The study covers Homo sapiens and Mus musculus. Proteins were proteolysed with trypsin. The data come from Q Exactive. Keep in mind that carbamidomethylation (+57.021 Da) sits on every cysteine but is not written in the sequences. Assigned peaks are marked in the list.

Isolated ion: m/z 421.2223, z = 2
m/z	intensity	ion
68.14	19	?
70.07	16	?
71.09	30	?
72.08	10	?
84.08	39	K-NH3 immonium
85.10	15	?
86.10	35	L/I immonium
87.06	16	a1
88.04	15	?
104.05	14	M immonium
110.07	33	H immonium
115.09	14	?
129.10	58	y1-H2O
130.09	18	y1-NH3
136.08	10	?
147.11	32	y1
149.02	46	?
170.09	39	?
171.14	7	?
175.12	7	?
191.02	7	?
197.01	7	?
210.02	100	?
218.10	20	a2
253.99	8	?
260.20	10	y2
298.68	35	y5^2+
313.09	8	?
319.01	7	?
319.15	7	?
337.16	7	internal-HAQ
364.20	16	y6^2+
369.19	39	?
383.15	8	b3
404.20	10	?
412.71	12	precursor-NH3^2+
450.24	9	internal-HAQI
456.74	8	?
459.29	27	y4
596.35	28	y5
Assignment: NMHAQIK [very high]
Modifications: none | Precursor mass error: +2.9 ppm | Cleavages seen: 5 of 6 | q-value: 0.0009 | From protein: Growth/differentiation factor 15 (GDF15, Q99988) | Neutral mass: 840.430 Da | Termini: one end was not made by the enzyme